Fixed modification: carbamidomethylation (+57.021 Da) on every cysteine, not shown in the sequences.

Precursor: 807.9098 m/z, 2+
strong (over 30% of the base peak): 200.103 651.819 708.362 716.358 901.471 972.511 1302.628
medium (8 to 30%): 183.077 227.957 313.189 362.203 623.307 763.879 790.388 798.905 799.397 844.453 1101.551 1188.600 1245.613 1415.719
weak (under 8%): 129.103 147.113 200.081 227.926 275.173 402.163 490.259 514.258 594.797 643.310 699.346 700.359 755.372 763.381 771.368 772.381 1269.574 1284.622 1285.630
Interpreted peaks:
* 147.11 = y1 +K
* 275.17 = y3 +GA
* 362.20 = y4 +S
* 490.26 = y5 +Q
* 716.36 = y7 +PE
* 844.45 = y8 +K
* 901.47 = y9 +G
* 972.51 = y10 +A
* 1101.55 = y11 +E
* 1188.60 = y12 +S
* 594.80 = y12²⁺
* 1245.61 = y13 +G
* 623.31 = y13²⁺
* 1302.63 = y14 +G
* 651.82 = y14²⁺
* 1415.72 = y15 +I
* 708.36 = y15²⁺
* 772.38 = y16²⁺ +Q
* 200.10 = b2 +AQ
* 313.19 = b3 +I
* 514.26 = b6 +GGS
* 643.31 = b7 +E
* 771.37 = b9 +AG
* 699.35 = b15²⁺
* 129.10 = y1-H2O
* 1284.62 = y14-H2O
* 763.38 = y16-H2O²⁺
* 763.88 = y16-NH3²⁺
* 183.08 = b2-NH3
* 798.91 = p-H2O²⁺
* 799.40 = p-NH3²⁺
* 402.16 = int EQSG
* 1285.63 = y14-H2O isotope
First choice: AQIGGSEAGKPEQSGAK (0.99)
Intensity explained: 92% | Cleavages seen: 15 of 16 | Residues the ladder does not order: P11-E12

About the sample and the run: Organisms in this study: Mus musculus and Heterocephalus glaber. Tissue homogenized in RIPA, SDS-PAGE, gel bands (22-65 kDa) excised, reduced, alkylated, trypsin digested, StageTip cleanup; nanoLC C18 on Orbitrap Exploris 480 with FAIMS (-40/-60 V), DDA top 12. Sample conditions: extract: in-gel tryptic digest. Proteins were proteolysed with trypsin. Acquired on Orbitrap Exploris 480 with HCD.